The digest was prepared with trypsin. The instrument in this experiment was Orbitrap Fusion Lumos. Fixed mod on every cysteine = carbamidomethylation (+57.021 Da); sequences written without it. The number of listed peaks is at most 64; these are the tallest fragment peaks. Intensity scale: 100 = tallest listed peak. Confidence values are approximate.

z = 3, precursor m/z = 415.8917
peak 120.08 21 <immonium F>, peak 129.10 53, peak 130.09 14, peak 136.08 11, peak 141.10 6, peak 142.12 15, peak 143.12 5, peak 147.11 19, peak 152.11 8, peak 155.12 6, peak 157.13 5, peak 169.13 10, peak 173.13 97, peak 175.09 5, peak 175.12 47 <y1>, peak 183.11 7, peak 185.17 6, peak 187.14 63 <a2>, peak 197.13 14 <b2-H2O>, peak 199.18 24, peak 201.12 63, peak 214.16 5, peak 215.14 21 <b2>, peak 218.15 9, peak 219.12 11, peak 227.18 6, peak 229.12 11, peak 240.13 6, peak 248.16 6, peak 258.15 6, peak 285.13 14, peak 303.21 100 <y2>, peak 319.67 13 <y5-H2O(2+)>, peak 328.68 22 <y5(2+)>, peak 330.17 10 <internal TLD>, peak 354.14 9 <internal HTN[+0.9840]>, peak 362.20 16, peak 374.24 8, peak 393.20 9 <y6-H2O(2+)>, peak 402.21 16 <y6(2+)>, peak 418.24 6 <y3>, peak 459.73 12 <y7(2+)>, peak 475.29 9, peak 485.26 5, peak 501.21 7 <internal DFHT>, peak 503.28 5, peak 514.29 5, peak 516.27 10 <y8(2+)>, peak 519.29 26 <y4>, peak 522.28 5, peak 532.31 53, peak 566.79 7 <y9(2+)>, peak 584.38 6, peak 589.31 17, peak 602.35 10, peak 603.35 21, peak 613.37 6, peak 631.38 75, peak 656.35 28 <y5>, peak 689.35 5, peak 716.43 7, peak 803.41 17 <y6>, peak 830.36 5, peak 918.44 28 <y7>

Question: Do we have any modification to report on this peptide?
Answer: Yes. Present: deamidation on N8.

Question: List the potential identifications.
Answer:
- LTLDFHTN[+0.9840]KR (confident, 99%)

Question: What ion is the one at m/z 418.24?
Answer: mz=418.24; ion=y3; description=the last 3 residues (NKR), charge 1+

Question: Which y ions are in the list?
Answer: y1, y2, y3, y4, y5, y6, y7, y8 and y9.